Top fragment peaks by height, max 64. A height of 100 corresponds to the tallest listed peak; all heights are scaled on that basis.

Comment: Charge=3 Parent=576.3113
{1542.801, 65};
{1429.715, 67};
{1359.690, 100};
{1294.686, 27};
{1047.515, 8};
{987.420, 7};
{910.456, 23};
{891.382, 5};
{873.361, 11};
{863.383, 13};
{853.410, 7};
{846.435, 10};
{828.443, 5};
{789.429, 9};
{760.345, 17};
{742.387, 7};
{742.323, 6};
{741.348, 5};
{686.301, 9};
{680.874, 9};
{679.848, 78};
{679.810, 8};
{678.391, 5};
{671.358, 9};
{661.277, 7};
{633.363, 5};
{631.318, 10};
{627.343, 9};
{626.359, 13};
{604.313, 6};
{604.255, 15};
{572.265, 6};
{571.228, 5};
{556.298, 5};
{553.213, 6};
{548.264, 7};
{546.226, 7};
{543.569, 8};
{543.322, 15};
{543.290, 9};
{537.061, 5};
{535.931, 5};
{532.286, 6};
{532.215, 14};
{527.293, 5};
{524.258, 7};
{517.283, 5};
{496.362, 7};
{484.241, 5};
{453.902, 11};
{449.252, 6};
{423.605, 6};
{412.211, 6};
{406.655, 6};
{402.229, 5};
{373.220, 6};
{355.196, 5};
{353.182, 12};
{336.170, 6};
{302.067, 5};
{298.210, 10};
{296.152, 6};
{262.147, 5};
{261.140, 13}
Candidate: ALLAPITHGYM[Oxidation]AVTPR - high
Chemical formula: C78H127N21O21S; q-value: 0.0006; Organism: Caulobacter vibrioides; Measured neutral mass: 1725.912 Da
Assignments: b3 298.210, y3 373.220, y9^2+ 524.258, y5 543.322, y6-CH4SO 626.359, y11^2+ 631.318, y12^2+ 679.848, y15^2+ 828.443, y7 853.410, y8 910.456, y9 1047.515, y12-CH4SO 1294.686, y13 1429.715, y14 1542.801

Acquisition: Sampled organism(s): Caulobacter vibrioides NA1000. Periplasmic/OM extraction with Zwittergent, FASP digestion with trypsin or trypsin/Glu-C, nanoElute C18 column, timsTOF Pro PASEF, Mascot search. Recorded for this sample: strain: NA1000; medium: PYE. Protease: trypsin. Mass spectrometer used: timsTOF Pro.